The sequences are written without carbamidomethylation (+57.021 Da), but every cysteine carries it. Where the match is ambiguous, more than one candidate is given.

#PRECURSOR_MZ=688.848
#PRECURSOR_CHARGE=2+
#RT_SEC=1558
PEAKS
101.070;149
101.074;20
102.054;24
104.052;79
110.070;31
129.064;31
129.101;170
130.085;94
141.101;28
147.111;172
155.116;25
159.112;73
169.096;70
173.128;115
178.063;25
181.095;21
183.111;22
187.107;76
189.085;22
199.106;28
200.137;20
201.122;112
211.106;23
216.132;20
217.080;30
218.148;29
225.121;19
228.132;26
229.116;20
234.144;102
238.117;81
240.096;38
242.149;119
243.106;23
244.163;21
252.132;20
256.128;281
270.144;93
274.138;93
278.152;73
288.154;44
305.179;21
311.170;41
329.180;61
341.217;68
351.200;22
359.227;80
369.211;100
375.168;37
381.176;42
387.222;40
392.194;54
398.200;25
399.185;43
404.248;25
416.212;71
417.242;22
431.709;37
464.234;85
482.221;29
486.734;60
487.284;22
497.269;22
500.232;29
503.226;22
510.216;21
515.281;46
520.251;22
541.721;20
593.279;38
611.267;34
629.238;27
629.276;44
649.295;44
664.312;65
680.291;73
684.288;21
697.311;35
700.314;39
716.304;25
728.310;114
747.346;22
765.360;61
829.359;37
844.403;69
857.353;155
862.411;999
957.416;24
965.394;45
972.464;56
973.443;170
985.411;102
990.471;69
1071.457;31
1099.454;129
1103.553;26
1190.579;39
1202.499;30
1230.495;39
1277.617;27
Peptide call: VSSLQPTAETESK, 0.99
PTMs: none
Chemical formula: C57H97N15O24
Share of listed intensity explained: 69%
Bonds covered: 11 of 12
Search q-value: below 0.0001
Residues the ladder does not order: T10-E11
Explained peaks: {"imm Q": 101.070, "imm E": 102.054, "y(1)-H2O": 129.101, "y(1)-NH3": 130.085, "y(1)": 147.111, "a(2)": 159.112, "b(2)-H2O": 169.096, "int. SL-CO": 173.128, "int. PT-H2O": 181.095, "int. SL-H2O": 183.111, "b(2)": 187.107, "int. ES-CO": 189.085, "int. PT": 199.106, "int. SL": 201.122, "y(2)-H2O": 216.132, "int. ES": 217.080, "y(2)": 234.144, "int. LQ": 242.149, "int. PTA-H2O": 252.132, "b(3)-H2O": 256.128, "int. PTA": 270.144, "b(3)": 274.138, "int. SSL": 288.154, "int. SLQ-H2O": 311.170, "int. SLQ": 329.180, "a(4)": 359.227, "b(4)-H2O": 369.211, "b(4)": 387.222, "int. QPTA": 398.200, "int. PTAE": 399.185, "int. SSLQ": 416.212, "y(8) 2+": 431.709, "y(4)": 464.234, "y(9)-H2O 2+": 486.734, "a(5)": 487.284, "b(5)-H2O": 497.269, "int. PTAET": 500.232, "b(5)": 515.281, "y(5)": 593.279, "int. PTAETE": 629.276, "y(6)": 664.312, "y(7)-H2O": 747.346, "y(7)": 765.360, "y(8)-H2O": 844.403, "y(8)": 862.411, "y(9)-H2O": 972.464, "y(9)-NH3": 973.443, "y(9)": 990.471, "y(10)": 1103.553, "y(11)": 1190.579, "y(12)": 1277.617}

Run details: Organism of origin: Sparus aurata. Sample conditions: material: skin mucus; treatment: hypoxia. Protein cleavage by trypsin. Data were collected on Q Exactive.